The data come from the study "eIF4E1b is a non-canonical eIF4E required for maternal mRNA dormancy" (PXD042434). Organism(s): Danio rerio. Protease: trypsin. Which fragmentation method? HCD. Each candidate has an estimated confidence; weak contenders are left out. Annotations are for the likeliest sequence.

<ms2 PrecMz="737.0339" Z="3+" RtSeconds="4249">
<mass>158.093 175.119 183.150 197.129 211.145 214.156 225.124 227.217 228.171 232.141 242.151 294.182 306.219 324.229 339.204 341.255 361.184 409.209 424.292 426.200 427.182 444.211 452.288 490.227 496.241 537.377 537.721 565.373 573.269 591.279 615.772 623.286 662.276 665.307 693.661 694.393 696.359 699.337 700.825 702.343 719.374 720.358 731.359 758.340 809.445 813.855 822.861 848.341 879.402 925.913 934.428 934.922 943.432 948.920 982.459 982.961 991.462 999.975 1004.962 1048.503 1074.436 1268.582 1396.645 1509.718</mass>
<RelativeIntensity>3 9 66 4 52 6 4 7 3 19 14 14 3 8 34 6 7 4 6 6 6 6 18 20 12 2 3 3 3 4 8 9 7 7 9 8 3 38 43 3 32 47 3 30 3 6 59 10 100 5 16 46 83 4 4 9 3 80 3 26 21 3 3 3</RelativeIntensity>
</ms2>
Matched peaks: 158.093 = y1-NH3 | 175.119 = y1 | 183.150 = a2 | 211.145 = b2 | 214.156 = int(LQ-CO) | 232.141 = y2 | 242.151 = int(LQ) | 306.219 = b3-H2O | 324.229 = b3 | 339.204 = int(PLQ) | 361.184 = y3 | 424.292 = a4 | 452.288 = b4 | 490.227 = y4 | 537.377 = a5 | 537.721 = y10^2+ | 565.373 = b5 | 615.772 = y11^2+ | 662.276 = y6 | 665.307 = y12^2+ | 696.359 = int(PLQLED) | 699.337 = y19^3+ | 700.825 = y13^2+ | 731.359 = precursor-NH3^3+ | 758.340 = y14^2+ | 809.445 = b7 | 813.855 = y15-H2O^2+ | 822.861 = y15^2+ | 848.341 = y8 | 879.402 = y16^2+ | 934.428 = y17-H2O^2+ | 934.922 = y17-NH3^2+ | 943.432 = y17^2+ | 991.462 = y18-NH3^2+ | 999.975 = y18^2+ | 1048.503 = y19^2+ | 1074.436 = y10
Suggested sequence: LPLQLEDAVRPEGEGDEEGR - very high
Calculated monoisotopic mass: 2208.0659 Da; Matched intensity: 80%; Bond coverage: 16 of 19; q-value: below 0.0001; Protein match: Aspartate--tRNA ligase, cytoplasmic (dars1, A0AUR8); Organism: Danio rerio; Measured neutral mass: 2208.080 Da; Order not fixed by the main ion series: P11-E12, G13-E14, G15-D16